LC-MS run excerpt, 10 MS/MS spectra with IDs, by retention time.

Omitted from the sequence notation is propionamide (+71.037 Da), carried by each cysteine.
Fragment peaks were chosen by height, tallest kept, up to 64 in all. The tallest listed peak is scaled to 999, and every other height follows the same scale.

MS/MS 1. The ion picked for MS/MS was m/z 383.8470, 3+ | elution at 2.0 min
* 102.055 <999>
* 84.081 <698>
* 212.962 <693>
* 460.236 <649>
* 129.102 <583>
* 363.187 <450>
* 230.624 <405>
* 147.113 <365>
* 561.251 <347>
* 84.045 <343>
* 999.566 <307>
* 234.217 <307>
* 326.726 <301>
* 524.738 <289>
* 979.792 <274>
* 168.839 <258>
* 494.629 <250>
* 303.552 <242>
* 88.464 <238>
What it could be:
* KTSEDEPSEK (confidence 90%)
Monoisotopic mass: 1148.5197 Da
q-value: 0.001
Residues whose order the peaks leave open: K1-D5, S8-E9
Identified fragments: 84.045: immonium E-H2O; 84.081: immonium K-NH3; 102.055: immonium E; 129.102: y1-H2O; 147.113: y1; 230.624: y4++; 363.187: y3; 460.236: y4; 561.251: b5

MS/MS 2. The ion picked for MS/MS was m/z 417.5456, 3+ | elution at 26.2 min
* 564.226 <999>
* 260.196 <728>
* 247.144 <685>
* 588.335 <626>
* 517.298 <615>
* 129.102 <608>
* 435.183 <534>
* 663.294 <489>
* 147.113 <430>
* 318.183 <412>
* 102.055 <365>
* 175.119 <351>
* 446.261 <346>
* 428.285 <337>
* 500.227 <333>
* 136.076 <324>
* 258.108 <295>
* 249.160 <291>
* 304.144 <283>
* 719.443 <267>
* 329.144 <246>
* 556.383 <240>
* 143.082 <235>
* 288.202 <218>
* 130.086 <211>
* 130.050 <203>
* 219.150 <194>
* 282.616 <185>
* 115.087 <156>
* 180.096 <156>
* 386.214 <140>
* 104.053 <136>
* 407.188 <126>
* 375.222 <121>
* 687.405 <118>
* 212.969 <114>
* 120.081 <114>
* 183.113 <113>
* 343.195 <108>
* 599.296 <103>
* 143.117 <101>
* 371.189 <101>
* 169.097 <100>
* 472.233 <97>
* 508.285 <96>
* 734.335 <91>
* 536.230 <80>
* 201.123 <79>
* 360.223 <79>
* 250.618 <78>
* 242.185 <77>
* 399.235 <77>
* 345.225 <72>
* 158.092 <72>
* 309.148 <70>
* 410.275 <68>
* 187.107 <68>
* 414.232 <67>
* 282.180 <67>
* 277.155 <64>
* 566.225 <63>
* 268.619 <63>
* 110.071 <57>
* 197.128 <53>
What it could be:
* RM[Oxidation]MEVAAADIK (confidence 90%)
* RMM[Oxidation]EVAAADIK (confidence 5%)
The doubt is over which residue is modified.
Monoisotopic mass: 1249.6159 Da
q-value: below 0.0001
Residues whose order the peaks leave open: R1-M2
Identified fragments (top candidate): 102.055: immonium E; 104.053: immonium M; 115.087: AA-CO internal; 129.102: y1-H2O; 130.086: y1-NH3; 143.082: AA internal; 147.113: y1; 242.185: y2-H2O; 258.108: AAD internal; 260.196: y2; 282.616: b4++; 304.144: b2; 329.144: AAAD internal; 371.189: EVAA internal; 375.222: y3; 407.188: a3; 435.183: b3; 446.261: y4; 500.227: b4-CH4SO; 517.298: y5; 536.230: a4; 564.226: b4; 588.335: y6; 599.296: b5-CH4SO; 663.294: b5; 687.405: y7; 734.335: b6

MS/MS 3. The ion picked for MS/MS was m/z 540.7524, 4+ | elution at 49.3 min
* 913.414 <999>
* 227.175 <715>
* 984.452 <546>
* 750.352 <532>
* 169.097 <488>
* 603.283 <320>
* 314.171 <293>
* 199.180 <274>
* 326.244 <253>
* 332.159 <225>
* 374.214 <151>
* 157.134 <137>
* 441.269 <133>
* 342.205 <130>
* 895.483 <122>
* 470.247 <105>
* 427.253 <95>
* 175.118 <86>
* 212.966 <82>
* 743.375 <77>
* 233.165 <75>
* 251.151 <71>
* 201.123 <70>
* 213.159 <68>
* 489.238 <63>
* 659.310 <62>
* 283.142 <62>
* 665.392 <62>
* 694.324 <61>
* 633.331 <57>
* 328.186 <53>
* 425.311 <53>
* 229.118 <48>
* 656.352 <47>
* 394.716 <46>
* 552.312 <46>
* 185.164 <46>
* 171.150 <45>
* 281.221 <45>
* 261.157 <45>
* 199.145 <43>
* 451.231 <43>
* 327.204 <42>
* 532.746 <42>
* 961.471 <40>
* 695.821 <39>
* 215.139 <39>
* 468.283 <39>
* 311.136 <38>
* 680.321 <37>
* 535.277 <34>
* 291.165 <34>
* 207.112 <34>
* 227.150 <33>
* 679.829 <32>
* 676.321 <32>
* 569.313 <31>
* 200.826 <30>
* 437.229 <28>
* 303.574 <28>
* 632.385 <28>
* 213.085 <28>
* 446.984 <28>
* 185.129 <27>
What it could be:
* LHWSTSMPSGDAFSSVGTHR (confidence 99%)
Monoisotopic mass: 2158.9854 Da
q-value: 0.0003
Residues whose order the peaks leave open: L1-H2, S4-M7, P8-D11, A12-F13, T18-H19
Identified fragments: 175.118: y1; 207.112: y3++; 251.151: b2; 437.229: b3; 470.247: y4; 569.313: y5; 656.352: y6; 659.310: y13++; 694.324: b6-H2O; 743.375: y7; 961.471: y9; 984.452: b19-H2O++

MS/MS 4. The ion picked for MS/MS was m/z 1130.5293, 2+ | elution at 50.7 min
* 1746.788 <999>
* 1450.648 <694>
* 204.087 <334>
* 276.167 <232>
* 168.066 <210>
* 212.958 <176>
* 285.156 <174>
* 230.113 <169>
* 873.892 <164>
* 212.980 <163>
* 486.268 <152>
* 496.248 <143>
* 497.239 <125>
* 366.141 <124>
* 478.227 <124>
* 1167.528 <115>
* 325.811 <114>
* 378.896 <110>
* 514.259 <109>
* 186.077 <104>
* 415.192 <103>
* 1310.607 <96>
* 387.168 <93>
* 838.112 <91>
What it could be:
* TQQGVPAQPADFQAEVDSDTR (confidence 90%)
Monoisotopic mass: 2259.0404 Da
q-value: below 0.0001
Residues whose order the peaks leave open: T1-Q2, Q3-G4, P6-Q8, P9-D11, F12-D17, S18-D19, T20-R21
Identified fragments: 230.113: b2; 276.167: y2; 285.156: QGV internal; 415.192: b4; 478.227: y4; 486.268: a5; 496.248: b5-H2O; 497.239: b5-NH3; 514.259: b5; 873.892: y16++; 1167.528: y10; 1450.648: y13; 1746.788: y16

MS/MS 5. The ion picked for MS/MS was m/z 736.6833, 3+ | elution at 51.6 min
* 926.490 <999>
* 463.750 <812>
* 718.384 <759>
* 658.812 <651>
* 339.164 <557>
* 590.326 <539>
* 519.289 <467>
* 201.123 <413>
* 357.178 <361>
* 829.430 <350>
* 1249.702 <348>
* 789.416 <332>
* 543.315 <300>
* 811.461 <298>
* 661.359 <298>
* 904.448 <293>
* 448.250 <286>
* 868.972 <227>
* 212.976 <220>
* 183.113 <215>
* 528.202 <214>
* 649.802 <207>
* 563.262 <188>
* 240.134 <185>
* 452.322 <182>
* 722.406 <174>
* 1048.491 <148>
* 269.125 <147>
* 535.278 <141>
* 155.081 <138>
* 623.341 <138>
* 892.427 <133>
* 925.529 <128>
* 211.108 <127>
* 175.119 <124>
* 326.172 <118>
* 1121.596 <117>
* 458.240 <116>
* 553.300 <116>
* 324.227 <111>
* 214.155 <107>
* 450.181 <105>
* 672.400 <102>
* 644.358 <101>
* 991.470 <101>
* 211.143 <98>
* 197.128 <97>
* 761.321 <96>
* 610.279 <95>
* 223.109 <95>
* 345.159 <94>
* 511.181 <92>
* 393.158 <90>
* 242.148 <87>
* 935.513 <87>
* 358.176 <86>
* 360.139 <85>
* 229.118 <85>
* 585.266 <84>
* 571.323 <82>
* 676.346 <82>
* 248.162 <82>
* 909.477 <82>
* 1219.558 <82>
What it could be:
* IGCFALSEPGNGSDAGAAATTAR (confidence 99%)
Monoisotopic mass: 2207.0277 Da
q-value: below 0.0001
Residues whose order the peaks leave open: I1-C3, F4-A5, S7-E8, G10-N11, T20-A22
Identified fragments: 175.119: y1; 269.125: PGN internal; 345.159: b3; 393.158: CFA internal; 448.250: y4; 450.181: GCFA internal; 519.289: y5; 528.202: PGNGSD internal; 563.262: b5; 590.326: y6; 610.279: y14++; 649.802: y15-H2O++; 658.812: y15++; 661.359: y7; 676.346: b6; 718.384: y8; 789.416: y9; 892.427: b8; 904.448: y10; 991.470: y11; 1048.491: y12; 1219.558: y14
Further peaks fit a co-eluting peptide: EVQITEEKPLLPGQTPEVAK/3 at m/z 736.07, with 229.118: b2; 357.178: b3; 543.315: y5; 644.358: y6; 926.490: y9

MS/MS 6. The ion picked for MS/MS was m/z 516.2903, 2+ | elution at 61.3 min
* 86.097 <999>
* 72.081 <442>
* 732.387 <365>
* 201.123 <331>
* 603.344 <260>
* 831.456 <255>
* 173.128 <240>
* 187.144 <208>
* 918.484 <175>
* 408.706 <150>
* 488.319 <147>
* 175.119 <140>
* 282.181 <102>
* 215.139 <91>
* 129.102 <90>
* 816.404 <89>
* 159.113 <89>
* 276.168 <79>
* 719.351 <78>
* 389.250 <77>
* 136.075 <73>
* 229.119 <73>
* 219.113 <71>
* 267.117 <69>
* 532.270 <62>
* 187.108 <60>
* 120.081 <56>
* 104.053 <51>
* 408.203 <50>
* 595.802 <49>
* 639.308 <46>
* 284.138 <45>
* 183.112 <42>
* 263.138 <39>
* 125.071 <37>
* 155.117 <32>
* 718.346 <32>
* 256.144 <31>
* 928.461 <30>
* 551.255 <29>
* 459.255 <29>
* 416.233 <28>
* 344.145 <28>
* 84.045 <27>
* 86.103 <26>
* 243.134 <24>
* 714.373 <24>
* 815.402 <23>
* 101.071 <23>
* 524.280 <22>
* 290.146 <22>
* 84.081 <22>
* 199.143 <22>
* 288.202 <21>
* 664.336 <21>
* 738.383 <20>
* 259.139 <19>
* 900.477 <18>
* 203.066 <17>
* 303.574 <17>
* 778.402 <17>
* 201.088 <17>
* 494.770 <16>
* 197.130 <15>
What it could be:
* LSVEDVLTR (confidence 99%)
Monoisotopic mass: 1030.5659 Da
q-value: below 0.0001
Residues whose order the peaks leave open: none
Identified fragments: 72.081: immonium V; 84.045: immonium E-H2O; 86.097: immonium L/I; 159.113: SV-CO internal; 173.128: a2; 175.119: y1; 183.112: b2-H2O; 187.108: SV internal; 187.144: LT-CO internal; 197.130: LT-H2O internal; 201.123: b2; 215.139: LT internal; 229.119: VE internal; 259.139: y2-NH3; 276.168: y2; 282.181: b3-H2O; 344.145: VED internal; 389.250: y3; 416.233: y7++; 488.319: y4; 603.344: y5; 714.373: y6-H2O; 732.387: y6; 831.456: y7; 900.477: y8-H2O; 918.484: y8
Further peaks fit a co-eluting peptide: NHEGLLLMDTTFR/3 at m/z 516.26, with 524.280: y4; 551.255: b5; 639.308: y5; 664.336: b6

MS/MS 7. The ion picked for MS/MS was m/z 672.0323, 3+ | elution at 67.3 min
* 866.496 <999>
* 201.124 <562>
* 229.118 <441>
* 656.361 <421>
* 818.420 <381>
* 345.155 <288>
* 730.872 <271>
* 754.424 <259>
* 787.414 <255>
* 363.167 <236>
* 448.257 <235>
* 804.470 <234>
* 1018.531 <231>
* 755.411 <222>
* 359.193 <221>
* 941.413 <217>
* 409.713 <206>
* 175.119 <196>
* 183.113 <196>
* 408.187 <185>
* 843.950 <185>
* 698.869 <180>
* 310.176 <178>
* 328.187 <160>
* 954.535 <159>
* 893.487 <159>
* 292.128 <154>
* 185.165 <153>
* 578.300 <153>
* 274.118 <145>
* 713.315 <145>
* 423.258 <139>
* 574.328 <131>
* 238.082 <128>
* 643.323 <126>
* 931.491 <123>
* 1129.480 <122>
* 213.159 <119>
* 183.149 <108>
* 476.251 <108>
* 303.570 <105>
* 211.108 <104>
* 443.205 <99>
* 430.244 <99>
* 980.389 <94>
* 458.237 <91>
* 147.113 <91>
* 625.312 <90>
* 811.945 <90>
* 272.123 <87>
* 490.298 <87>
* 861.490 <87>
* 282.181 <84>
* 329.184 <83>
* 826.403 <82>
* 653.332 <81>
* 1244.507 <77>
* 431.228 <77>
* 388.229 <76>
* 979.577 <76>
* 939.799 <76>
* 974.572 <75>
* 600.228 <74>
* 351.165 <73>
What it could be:
* EVVILFSAHSLPM[Oxidation]SVVNR (confidence 99%)
Monoisotopic mass: 2013.0717 Da
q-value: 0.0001
Residues whose order the peaks leave open: E1-V2, F6-A8, P12-M13, S14-V15, V16-N17
Identified fragments: 175.119: y1; 201.124: a2; 211.108: b2-H2O; 229.118: b2; 310.176: b3-H2O; 328.187: b3; 388.229: y3; 409.713: y7++; 423.258: b4-H2O; 443.205: FSAH internal; 574.328: y5; 578.300: y10++; 698.869: y13-CH4SO++; 730.872: y13++; 754.424: y7-CH4SO; 755.411: y14-CH4SO++; 787.414: y14++; 818.420: y7; 843.950: y15++; 861.490: y16-CH4SO++; 893.487: y16++; 931.491: y8; 954.535: y9-CH4SO; 1018.531: y9
Further peaks fit a co-eluting peptide: FGSAIPIPSLPDK/2 at m/z 671.37, with 147.113: y1; 292.128: b3; 359.193: y3; 363.167: b4; 476.251: b5; 656.361: y6; 866.496: y8; 979.577: y9

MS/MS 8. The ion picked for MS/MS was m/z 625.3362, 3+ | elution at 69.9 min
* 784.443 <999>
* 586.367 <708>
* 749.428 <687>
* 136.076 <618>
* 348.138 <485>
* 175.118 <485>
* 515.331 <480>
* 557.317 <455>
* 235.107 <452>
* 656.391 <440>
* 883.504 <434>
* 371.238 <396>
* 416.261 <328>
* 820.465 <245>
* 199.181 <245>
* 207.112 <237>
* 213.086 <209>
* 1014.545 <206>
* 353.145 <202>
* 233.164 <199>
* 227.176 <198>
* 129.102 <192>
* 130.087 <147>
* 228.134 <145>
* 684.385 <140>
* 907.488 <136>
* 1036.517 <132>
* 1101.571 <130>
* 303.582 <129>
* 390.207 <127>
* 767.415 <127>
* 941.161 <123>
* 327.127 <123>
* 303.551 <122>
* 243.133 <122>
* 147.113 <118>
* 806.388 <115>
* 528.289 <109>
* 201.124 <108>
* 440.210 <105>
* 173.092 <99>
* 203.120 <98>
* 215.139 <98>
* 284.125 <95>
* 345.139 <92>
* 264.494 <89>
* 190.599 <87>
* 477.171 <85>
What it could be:
* ILENTLPDASAYAVLQR (confidence 99%)
Monoisotopic mass: 1872.9945 Da
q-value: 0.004
Residues whose order the peaks leave open: E3-L6, P7-A9, L15-Q16
Identified fragments: 136.076: immonium Y; 175.118: y1; 199.181: a2; 227.176: b2; 284.125: PDA internal; 327.127: ENT-H2O internal; 345.139: ENT internal; 416.261: y3; 515.331: y4; 586.367: y5; 656.391: a6; 684.385: b6; 749.428: y6; 820.465: y7; 907.488: y8; 1036.517: b10-H2O

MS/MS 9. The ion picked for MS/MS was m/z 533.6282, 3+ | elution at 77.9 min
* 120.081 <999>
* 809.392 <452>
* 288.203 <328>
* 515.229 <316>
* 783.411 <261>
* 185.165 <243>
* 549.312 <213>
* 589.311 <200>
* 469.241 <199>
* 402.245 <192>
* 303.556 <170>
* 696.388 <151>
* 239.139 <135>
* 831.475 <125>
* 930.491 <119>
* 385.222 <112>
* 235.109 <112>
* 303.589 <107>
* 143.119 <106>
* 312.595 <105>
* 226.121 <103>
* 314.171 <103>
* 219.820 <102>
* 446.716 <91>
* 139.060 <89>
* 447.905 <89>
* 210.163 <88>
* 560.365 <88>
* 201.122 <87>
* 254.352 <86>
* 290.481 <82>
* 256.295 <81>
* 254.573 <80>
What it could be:
* LVDKNVFSFFLNR (confidence 90%)
Monoisotopic mass: 1597.8617 Da
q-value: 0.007
Residues whose order the peaks leave open: L1-V6, L11-R13
Identified fragments: 120.081: immonium F; 185.165: a2; 385.222: y3-NH3; 402.245: y3; 549.312: y4; 696.388: y5; 783.411: y6; 930.491: y7

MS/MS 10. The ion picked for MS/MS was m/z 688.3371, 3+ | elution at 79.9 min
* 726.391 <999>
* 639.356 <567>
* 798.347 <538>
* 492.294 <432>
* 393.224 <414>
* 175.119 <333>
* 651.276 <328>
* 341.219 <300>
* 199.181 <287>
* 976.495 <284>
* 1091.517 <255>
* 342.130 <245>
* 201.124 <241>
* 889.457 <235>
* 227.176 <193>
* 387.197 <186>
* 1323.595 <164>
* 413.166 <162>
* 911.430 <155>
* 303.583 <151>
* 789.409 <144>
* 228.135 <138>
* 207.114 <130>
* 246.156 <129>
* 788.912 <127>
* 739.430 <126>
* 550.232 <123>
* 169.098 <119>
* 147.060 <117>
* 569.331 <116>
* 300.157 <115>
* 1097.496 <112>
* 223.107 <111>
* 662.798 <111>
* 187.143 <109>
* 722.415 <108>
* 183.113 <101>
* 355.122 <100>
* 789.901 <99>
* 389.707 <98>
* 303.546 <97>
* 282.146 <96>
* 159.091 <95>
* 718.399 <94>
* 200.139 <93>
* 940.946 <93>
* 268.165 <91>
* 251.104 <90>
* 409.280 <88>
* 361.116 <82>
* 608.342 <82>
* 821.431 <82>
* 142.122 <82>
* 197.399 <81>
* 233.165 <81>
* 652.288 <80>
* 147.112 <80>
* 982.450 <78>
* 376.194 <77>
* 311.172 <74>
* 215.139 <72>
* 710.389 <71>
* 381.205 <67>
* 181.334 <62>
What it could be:
* LLNLDGTCADSYSFVFAR (confidence 99%)
Monoisotopic mass: 2061.9830 Da
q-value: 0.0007
Residues whose order the peaks leave open: L4-D5, G6-A9
Identified fragments: 175.119: y1; 199.181: a2; 200.139: LN-CO internal; 223.107: SY-CO internal; 227.176: b2; 228.135: LN internal; 246.156: y2; 251.104: SY internal; 341.219: b3; 361.116: CAD internal; 376.194: y3-NH3; 393.224: y3; 492.294: y4; 569.331: b5; 608.342: b6-H2O; 639.356: y5; 726.391: y6; 889.457: y7; 976.495: y8; 1091.517: y9

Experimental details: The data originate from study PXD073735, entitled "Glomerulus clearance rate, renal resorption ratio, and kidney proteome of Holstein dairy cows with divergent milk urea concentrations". Taxon: Bos taurus. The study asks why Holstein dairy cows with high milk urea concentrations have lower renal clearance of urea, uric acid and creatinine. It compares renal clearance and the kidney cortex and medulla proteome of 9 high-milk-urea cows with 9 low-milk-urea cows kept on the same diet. Conditions of this sample: strain: German Holstein; material: kidney cortex and medulla; medium: total mixed ration, 15% crude protein. Digest: trypsin. What were the spectra measured on? Q Exactive HF.